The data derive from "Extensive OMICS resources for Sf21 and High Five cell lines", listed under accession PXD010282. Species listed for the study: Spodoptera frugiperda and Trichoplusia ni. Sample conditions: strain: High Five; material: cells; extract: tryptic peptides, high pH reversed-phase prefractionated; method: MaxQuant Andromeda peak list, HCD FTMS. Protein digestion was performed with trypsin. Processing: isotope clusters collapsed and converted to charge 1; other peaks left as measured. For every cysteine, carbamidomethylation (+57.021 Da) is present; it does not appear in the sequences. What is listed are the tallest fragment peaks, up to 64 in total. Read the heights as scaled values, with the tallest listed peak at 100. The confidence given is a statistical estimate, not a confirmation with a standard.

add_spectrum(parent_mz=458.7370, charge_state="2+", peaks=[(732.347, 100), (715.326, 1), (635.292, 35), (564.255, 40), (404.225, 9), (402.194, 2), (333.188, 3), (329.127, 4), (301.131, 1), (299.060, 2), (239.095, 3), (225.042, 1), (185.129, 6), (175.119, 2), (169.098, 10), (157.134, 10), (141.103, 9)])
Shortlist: {"LAPACAASR": "99%"}
Modifications: only the fixed ones | Chemical formula: C37H65N13O12S | Precursor error: -0.2 ppm | Matched intensity: 97% | Cleavages seen: 7 of 8 | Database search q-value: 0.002 | Protein: N-terminal acetyltransferase B complex subunit MDM20 homolog (LOC113502879, A0A7E5WIA1) | Protein positions: 535-543 | Organism: Trichoplusia ni | Observed mass: 915.459 Da | Residues the ladder does not order: A7-S8
Ion assignments: AP-CO internal (141.10); a2+ (157.13); AP internal (169.10); y1+ (175.12); b2+ (185.13); PAC internal (329.13); y3+ (333.19); y8++ (402.19); y4+ (404.23); y5+ (564.26); y6+ (635.29); y7-NH3+ (715.33); y7+ (732.35)